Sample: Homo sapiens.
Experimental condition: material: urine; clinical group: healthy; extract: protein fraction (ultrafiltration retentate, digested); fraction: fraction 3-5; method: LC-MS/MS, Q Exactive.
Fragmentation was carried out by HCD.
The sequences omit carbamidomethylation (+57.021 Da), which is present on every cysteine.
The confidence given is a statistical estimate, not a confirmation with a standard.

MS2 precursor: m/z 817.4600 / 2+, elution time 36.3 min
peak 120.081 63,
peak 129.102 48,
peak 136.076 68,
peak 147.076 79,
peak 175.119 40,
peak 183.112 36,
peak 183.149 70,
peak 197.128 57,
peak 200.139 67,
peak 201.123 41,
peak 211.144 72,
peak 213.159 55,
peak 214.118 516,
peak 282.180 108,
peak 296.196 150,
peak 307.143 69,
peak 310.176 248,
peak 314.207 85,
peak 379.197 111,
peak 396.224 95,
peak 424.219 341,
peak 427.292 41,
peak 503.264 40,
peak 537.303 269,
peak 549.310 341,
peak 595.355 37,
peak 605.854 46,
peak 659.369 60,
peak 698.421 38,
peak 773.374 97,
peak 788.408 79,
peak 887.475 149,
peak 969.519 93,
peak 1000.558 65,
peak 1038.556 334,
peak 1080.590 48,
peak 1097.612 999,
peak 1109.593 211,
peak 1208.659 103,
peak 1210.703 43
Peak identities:
129.102 y1-H2O
183.112 a2
183.149 int. LP-CO
197.128 int. PV
211.144 int. LP
213.159 int. IV
214.118 int. VN
282.180 a3
307.143 y2
310.176 b3
396.224 a4
424.219 b4
503.264 y4
537.303 b5
549.310 y9²⁺
595.355 int. PIVER
605.854 y10²⁺
659.369 y5
788.408 y6
887.475 y7
1000.558 y8
1080.590 y9-NH3
1097.612 y9
1210.703 y10
Matches:
1. [Gln->pyro-Glu]-QVVNLPIVERPVCK, probability 99%
Modified residues: cyclisation to pyroglutamate on the N-terminus
Molecular formula: C73H124N20O20S
Theoretical neutral mass: 1632.9021 Da
Mass error: +2.0 ppm
Bonds covered: 9 of 13
Taxon: Homo sapiens
Order not shown by the fragments: Q1-V3, P11-V12, C13-K14
Likely also present: LTVLVAPENPVVEVR (2+), giving y1 175.119, b3 314.207, b4 427.292, y6 698.421, y9 1038.556, y10 1109.593, y11 1208.659